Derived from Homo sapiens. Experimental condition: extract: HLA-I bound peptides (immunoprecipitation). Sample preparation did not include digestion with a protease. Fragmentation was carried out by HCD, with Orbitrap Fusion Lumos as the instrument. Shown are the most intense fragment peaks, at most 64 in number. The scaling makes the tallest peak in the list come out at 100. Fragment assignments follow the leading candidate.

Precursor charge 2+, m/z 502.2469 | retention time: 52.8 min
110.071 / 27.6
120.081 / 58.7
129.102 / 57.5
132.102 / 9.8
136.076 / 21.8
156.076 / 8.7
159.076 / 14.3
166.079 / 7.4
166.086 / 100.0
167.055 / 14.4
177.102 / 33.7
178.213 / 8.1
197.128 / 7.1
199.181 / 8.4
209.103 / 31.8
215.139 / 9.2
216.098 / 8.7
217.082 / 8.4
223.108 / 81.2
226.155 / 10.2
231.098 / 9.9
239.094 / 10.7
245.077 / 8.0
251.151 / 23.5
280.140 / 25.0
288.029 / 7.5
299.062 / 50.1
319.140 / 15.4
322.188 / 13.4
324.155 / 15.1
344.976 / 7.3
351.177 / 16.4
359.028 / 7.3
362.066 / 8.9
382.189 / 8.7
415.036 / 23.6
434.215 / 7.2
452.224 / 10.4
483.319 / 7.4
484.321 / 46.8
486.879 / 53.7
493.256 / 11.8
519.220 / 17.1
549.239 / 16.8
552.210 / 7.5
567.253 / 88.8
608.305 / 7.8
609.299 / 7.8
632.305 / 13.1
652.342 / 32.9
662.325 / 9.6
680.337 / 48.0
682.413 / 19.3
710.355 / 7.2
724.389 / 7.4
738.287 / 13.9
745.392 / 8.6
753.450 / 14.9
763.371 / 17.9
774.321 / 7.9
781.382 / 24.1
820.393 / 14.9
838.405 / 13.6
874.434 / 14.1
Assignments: y1 +F = 166.09, y2 +G = 223.11, y3 +T = 324.16, b2 +AH = 209.10, b3 +A = 280.14, b4 +A = 351.18, b5 +T = 452.22, b6 +D = 567.25, b7 +I = 680.34, b8 +T = 781.38, b9 +G = 838.41, b5-H2O = 434.22, b6-H2O = 549.24, b7-H2O = 662.33, b8-H2O = 763.37, b8-H2O 2+ = 382.19, b9-H2O = 820.39, a7 = 652.34, internal TG = 159.08, internal IT-H2O = 197.13, internal IT = 215.14, internal TD = 217.08, H immonium = 110.07, F immonium = 120.08
Putative IDs:
#1 AHAATDITGF - 0.99
PTMs: none
Chemical formula: C44H66N12O15
Theoretical neutral mass: 1002.4771 Da
Mass error: +2.2 ppm
Bonds covered: 8 of 9
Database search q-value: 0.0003
Measured neutral mass: 1002.479 Da